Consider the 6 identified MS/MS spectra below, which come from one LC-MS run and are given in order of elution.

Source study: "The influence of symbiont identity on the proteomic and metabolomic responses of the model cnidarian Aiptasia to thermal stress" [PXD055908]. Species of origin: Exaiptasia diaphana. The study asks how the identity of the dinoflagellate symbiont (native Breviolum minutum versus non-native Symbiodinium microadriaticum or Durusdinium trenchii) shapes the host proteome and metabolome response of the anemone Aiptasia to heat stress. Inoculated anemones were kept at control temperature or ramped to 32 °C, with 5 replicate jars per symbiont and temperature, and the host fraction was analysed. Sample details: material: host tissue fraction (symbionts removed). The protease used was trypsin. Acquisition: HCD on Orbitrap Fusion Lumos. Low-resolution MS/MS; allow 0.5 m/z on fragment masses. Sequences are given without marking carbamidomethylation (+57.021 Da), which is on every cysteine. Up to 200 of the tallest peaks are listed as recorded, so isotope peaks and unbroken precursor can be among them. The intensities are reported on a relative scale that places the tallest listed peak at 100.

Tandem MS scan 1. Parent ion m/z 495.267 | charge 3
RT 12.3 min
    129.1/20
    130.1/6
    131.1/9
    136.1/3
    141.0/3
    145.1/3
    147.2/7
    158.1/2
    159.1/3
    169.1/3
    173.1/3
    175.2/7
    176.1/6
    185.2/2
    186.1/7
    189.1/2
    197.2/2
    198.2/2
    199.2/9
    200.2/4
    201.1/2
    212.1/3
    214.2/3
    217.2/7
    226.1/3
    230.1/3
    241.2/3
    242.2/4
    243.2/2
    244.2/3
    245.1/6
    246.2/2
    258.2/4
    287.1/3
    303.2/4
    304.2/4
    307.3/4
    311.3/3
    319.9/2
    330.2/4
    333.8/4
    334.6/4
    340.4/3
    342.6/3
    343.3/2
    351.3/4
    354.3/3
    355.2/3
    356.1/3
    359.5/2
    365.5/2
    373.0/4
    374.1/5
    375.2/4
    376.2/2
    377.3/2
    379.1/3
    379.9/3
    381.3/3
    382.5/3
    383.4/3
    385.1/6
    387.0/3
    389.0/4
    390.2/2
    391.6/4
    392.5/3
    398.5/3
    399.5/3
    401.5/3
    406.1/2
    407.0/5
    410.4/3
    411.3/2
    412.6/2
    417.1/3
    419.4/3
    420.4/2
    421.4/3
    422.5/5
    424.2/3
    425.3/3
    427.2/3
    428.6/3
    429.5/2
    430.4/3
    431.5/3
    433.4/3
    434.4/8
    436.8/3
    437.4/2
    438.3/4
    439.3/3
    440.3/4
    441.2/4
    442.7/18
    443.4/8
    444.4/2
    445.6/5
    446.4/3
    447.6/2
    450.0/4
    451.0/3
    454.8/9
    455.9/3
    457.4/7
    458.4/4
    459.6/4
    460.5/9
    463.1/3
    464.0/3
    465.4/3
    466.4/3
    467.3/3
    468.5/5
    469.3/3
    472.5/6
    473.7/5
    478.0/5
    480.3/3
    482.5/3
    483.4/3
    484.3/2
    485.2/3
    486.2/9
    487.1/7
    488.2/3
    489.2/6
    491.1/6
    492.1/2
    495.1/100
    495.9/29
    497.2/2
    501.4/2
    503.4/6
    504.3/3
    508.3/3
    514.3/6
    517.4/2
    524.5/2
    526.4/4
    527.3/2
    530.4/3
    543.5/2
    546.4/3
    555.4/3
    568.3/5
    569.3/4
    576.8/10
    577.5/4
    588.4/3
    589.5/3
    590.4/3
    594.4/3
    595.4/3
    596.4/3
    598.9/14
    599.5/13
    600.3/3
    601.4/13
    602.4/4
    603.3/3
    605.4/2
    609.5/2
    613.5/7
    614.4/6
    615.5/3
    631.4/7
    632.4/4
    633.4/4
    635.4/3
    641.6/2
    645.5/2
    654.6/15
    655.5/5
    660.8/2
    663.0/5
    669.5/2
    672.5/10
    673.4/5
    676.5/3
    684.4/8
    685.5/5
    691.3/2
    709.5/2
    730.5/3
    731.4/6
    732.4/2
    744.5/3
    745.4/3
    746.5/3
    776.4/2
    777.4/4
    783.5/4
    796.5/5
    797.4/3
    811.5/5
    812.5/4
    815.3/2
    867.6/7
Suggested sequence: SGGKPVSAQASGPNVK
Confidence: 99%
PTMs: none | Measured neutral mass: 1482.779 Da
Peaks accounted for: y1-H2O at 129.1; b10++ at 442.7; y6 at 601.4; y7 at 672.5; b11++ at 486.2; b8 at 684.4; b7 at 613.5; y1 at 147.2; y4 at 457.4; y5 at 514.3; y7 iso1 at 673.4; y6 iso1 at 602.4; b6 at 526.4; b4 at 330.2; b2 at 145.1; y2 at 246.2

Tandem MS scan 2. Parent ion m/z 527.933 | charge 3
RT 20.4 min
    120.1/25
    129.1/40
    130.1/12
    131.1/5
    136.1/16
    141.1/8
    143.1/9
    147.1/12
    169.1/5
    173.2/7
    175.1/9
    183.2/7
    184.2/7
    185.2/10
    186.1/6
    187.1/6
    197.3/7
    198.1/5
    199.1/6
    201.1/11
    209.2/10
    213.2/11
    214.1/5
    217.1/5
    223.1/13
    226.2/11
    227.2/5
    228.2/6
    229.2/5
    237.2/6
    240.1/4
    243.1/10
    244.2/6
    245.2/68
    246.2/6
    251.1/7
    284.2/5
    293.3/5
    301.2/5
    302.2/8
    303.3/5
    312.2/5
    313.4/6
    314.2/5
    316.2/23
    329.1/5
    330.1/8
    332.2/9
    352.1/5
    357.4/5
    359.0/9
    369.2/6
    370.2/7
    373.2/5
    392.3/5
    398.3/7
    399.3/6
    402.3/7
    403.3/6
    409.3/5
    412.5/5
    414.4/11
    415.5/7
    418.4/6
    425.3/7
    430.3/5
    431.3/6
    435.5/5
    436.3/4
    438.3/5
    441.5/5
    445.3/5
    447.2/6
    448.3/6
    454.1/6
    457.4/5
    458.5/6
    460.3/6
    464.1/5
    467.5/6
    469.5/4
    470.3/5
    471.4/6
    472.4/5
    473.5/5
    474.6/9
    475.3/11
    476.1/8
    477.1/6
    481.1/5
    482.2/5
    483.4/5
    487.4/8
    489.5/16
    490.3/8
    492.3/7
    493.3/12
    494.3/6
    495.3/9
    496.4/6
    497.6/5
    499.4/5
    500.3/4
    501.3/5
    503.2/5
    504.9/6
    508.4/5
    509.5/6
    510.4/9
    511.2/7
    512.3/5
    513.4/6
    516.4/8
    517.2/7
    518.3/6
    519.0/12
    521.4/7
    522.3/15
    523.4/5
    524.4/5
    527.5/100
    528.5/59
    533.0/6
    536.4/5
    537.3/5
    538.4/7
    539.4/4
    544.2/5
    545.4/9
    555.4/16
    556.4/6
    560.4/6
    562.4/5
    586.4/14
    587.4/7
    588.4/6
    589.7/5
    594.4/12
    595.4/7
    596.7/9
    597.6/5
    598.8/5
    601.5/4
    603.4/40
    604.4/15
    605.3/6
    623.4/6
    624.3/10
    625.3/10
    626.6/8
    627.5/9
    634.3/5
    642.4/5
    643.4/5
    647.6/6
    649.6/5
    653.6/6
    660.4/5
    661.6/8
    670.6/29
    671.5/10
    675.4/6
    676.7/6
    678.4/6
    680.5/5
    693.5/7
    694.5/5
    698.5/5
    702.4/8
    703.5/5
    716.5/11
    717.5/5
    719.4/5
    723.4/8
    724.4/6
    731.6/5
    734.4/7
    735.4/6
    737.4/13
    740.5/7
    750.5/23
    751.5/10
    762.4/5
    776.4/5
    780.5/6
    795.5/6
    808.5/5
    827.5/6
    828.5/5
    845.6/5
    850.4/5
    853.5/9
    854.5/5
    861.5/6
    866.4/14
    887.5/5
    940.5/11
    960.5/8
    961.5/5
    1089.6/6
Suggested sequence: NKSYEDEINSVRK
Confidence: 99%
PTMs: none | Measured neutral mass: 1580.777 Da
Peaks accounted for: y4++ at 245.2; y1-H2O at 129.1; y5 at 603.4; y11++ at 670.6; Imm-Y at 136.1; y4 at 489.5; y5-NH3 at 586.4; b7 at 866.4; b6 at 737.4; y1 at 147.1; b4 at 493.3; b2-NH3 at 226.2; b4-H2O at 475.3; y6 at 716.5; b2 at 243.1; y9++ at 545.4; y6++ at 359.0; a3 or y5++ at 302.2; y8 at 960.5; y3 at 402.3; y12++ at 734.4; y5-NH3 iso1 at 587.4; y9 at 1089.6; b6++ at 369.2; y7 at 845.6; y6 iso1 at 717.5; b6-H2O at 719.4

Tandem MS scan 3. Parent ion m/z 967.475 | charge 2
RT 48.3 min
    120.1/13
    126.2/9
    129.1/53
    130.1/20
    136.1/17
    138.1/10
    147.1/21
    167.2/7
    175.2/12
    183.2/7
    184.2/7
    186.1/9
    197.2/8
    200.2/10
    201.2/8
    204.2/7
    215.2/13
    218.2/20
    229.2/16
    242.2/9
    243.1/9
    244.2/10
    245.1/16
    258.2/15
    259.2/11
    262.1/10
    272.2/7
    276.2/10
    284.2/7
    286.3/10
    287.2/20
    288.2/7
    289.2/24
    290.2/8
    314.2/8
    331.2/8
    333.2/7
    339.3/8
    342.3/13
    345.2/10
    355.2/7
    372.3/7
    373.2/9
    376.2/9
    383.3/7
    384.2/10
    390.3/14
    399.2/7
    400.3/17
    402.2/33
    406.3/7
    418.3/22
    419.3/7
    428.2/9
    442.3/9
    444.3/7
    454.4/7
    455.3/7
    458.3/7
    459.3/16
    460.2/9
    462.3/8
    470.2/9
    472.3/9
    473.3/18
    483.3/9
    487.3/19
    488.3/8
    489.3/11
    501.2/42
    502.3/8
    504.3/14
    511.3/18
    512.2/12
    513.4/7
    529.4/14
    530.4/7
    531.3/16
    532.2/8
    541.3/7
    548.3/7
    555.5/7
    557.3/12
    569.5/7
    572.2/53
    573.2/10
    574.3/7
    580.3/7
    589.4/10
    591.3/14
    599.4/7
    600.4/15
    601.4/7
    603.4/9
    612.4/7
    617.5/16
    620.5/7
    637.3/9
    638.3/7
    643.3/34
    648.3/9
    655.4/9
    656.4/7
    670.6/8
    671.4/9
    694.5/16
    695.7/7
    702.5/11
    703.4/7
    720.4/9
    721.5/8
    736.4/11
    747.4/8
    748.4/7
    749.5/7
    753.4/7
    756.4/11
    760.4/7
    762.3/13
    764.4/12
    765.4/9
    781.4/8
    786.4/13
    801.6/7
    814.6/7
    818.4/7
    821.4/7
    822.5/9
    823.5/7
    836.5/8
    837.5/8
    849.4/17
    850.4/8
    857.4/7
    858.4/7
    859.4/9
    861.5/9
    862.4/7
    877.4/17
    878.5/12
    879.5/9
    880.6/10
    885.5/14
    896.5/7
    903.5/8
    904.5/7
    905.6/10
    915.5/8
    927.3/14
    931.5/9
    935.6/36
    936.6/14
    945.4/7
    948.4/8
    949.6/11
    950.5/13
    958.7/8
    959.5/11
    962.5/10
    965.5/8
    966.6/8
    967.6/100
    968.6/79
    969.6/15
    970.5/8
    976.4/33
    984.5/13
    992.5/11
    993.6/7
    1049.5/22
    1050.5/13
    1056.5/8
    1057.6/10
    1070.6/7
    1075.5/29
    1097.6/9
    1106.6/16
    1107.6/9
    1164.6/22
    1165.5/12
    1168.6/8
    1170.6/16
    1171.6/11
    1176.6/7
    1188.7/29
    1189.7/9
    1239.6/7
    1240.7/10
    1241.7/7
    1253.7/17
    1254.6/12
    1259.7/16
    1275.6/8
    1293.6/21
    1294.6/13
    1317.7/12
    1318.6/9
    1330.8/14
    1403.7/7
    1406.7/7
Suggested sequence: KFNNLFNSM[+15.9949]QYLEAAK
Confidence: 99%
PTMs: oxidation on M9 | Measured neutral mass: 1932.935 Da
Peaks accounted for: y1-H2O at 129.1; y3 at 289.2; y4 at 418.3; y1 at 147.1; y2 at 218.2; b4-NH3 at 487.3; Imm-Y at 136.1; y6 at 694.5; y5 at 531.3; b5 at 617.5; y10 at 1170.6; b2-H2O at 258.2; b5-NH3 at 600.4; b3 at 390.3; b4 at 504.3; Imm-F at 120.1; b6 at 764.4; y11 at 1317.7; y10 iso1 at 1171.6; b10 at 1240.7; b2 at 276.2; a5 at 589.4; b7-NH3 at 861.5; y7 at 822.5; b3-NH3 at 373.2; y11 iso1 at 1318.6; b4-NH3 iso1 at 488.3; y9 at 1056.5; precursor-H2O++ at 958.7; b6-NH3 at 747.4; y5 iso1 at 532.2; b3-H2O at 372.3; y6 iso1 at 695.7; b10 iso1 at 1241.7; b5-NH3 iso1 at 601.4; y4 iso1 at 419.3; b5-H2O at 599.4; b11 at 1403.7

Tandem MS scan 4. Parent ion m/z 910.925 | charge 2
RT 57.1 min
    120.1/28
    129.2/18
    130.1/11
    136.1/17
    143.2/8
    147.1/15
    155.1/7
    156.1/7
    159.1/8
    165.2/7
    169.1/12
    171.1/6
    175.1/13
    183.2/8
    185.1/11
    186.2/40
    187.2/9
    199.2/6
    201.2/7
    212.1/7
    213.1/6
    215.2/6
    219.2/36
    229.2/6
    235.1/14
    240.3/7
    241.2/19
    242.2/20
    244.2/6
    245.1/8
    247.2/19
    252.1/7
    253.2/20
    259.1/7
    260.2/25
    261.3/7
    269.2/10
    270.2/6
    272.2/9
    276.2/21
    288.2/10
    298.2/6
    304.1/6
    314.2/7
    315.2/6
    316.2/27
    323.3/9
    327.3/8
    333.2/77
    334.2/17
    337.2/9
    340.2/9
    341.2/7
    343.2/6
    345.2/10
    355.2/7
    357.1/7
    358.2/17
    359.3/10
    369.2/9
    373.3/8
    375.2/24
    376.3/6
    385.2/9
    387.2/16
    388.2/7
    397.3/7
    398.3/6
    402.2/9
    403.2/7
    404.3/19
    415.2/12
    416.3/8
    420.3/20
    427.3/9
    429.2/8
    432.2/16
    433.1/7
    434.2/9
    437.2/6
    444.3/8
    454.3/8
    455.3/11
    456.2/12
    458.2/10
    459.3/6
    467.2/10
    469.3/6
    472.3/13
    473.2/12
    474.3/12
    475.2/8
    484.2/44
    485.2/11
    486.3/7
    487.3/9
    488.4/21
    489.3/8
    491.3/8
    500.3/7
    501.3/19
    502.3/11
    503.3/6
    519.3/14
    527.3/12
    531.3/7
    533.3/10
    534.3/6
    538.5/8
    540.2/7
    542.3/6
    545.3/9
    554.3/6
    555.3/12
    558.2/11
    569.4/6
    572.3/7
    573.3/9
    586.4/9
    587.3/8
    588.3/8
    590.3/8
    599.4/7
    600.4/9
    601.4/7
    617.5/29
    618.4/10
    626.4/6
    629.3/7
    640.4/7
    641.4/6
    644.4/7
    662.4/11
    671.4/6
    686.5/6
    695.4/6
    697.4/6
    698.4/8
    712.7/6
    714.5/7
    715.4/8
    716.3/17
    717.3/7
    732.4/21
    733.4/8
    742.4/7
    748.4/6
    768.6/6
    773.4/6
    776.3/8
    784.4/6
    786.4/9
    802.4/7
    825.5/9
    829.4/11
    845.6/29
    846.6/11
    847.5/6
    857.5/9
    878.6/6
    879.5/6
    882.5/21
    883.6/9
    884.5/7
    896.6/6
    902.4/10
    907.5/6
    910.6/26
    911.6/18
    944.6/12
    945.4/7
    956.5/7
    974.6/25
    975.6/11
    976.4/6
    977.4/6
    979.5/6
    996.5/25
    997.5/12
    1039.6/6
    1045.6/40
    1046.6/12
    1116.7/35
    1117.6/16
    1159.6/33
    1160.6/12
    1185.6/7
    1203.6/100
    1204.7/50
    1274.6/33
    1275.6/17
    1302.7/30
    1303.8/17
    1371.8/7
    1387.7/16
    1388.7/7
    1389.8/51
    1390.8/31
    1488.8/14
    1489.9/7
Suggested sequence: ASFQLDYNGYELGSTR
Confidence: 90%
PTMs: none | Measured neutral mass: 1819.835 Da
Peaks accounted for: y10 at 1159.6; y11 at 1274.6; Imm-F at 120.1; y9 or b9 at 996.5; y8 at 882.5; y2 at 276.2; y4 at 420.3; Imm-Y at 136.1; y11 iso1 at 1275.6; y12 at 1387.7; a5 at 519.3; y1 at 175.1; y10 iso1 at 1160.6; y6 or b6 at 662.4; y5 at 533.3; y3-H2O at 345.2; b3-H2O at 288.2; b4 at 434.2; y8 iso1 at 883.6; y7 or b7 at 825.5; b2 at 159.1; y12 iso1 at 1388.7

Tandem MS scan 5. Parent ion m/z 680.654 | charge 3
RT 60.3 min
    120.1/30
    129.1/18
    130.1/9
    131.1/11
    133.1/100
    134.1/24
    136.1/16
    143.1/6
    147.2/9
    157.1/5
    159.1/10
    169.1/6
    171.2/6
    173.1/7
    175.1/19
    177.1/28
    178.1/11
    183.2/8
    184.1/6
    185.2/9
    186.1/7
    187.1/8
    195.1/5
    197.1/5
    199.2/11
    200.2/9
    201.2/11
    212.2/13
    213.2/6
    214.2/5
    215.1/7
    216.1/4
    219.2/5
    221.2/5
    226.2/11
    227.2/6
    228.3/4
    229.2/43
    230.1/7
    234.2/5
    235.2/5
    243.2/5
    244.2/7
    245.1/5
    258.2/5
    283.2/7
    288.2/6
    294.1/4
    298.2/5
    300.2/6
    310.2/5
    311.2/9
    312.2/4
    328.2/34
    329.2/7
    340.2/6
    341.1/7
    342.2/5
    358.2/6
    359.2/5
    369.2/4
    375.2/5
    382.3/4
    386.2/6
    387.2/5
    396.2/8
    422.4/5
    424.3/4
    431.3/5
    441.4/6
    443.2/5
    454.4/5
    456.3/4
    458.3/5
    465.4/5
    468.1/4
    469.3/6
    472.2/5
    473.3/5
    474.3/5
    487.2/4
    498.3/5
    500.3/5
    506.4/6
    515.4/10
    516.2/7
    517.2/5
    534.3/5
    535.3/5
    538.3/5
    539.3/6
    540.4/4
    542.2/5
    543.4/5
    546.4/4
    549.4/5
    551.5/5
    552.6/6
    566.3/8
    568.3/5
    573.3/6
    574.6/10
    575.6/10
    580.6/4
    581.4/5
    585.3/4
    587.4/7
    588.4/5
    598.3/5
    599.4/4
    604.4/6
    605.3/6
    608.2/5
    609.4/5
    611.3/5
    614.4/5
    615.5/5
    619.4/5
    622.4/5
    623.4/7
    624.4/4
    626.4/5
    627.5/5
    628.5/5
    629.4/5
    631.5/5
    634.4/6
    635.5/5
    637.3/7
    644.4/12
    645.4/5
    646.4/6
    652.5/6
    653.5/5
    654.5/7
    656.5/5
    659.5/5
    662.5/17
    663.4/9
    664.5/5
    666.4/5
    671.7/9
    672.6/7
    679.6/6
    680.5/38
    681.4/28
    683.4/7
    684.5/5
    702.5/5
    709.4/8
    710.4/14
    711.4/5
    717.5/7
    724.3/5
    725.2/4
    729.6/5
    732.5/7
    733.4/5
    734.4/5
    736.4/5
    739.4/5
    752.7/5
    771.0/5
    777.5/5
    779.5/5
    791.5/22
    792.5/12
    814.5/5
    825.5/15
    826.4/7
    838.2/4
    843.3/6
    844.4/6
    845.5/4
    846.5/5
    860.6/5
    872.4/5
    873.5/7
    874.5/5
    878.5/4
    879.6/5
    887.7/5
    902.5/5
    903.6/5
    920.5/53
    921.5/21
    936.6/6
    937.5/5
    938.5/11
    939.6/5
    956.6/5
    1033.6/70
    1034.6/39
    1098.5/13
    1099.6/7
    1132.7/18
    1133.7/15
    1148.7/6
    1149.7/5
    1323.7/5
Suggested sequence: AQEGAFIPQCLDSGLYDR
Confidence: 99%
PTMs: only the fixed ones | Measured neutral mass: 2038.940 Da
Peaks accounted for: y8-H2O or y16++ at 920.5; b5++ at 229.2; Imm-F at 120.1; y1 at 175.1; y11++ at 662.5; Imm-Y at 136.1; y7 at 825.5; y6 at 710.4; y9 at 1098.5; y8 at 938.5; b3-H2O at 311.2; y4 at 566.3; y9 iso1 at 1099.6; y7 iso1 at 826.4; y5 at 623.4; b7 at 717.5; b4 at 386.2; b6 at 604.4; y6 iso1 at 711.4; y11 at 1323.7; y8 iso1 at 939.6; b8 at 814.5

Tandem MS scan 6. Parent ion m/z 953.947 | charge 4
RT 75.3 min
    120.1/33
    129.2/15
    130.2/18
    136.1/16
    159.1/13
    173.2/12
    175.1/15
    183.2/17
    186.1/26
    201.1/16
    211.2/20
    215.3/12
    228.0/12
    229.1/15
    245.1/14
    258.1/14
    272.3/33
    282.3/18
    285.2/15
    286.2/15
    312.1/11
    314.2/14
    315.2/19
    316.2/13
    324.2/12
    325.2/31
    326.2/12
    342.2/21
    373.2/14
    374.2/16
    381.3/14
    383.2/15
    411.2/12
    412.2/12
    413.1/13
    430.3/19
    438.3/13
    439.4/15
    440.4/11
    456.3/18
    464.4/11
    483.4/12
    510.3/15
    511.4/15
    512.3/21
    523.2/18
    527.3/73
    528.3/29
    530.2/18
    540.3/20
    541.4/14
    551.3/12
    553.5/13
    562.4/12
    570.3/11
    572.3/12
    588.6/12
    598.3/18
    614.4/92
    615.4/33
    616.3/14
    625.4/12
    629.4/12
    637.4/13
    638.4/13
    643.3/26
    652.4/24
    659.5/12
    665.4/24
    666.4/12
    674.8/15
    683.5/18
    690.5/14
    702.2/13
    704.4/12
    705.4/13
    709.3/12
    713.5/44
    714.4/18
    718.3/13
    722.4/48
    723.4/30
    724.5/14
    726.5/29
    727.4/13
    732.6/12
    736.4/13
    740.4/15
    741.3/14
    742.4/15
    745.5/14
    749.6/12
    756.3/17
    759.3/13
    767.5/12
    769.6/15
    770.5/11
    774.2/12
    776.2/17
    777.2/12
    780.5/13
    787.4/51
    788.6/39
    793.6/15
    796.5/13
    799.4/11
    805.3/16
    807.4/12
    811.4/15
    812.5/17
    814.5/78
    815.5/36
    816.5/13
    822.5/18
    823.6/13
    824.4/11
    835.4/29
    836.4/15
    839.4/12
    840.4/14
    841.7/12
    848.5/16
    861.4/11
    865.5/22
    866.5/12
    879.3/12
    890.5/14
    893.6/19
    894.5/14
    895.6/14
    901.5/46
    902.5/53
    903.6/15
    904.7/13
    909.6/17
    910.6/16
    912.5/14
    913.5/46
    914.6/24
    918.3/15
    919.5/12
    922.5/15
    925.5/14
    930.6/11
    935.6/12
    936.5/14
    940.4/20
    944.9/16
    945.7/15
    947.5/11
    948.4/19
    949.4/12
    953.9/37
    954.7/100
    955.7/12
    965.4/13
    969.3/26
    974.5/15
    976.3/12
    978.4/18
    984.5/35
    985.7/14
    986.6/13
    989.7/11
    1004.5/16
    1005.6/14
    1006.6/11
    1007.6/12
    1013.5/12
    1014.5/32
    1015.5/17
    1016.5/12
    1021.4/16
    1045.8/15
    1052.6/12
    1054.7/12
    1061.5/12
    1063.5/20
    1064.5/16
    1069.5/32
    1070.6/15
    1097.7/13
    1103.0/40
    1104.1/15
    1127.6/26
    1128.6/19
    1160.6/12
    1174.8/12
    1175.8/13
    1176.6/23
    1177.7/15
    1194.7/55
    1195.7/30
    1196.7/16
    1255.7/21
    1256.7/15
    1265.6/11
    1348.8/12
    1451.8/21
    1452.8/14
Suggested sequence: GVDEEPLAEEPVEFLCDCSEAGNAPLAVTVSPPTGR
Confidence: 90%
PTMs: only the fixed ones | Measured neutral mass: 3811.759 Da
Peaks accounted for: y6 at 614.4; y8 at 814.5; y5 at 527.3; y12 at 1194.7; b7-H2O at 722.4; y9 at 913.5; y7 at 713.5; y8 iso1 at 815.5; y10 at 984.5; Imm-F at 120.1; b3 at 272.3; y6 iso1 at 615.4; b10 at 1069.5; y12 iso1 at 1195.7; b7-H2O iso1 at 723.4; y5 iso1 at 528.3; y9 iso1 at 914.6; b5-H2O at 512.3; b9 at 940.4; y4 at 430.3; b5 at 530.2; y7 iso1 at 714.4; b8 at 811.4; y1 at 175.1; a2 at 129.2; b10 iso1 at 1070.6; b4-H2O at 383.2; y5-NH3 at 510.3; b7 at 740.4; y10 iso1 at 985.7; y11 at 1097.7; y8-H2O at 796.5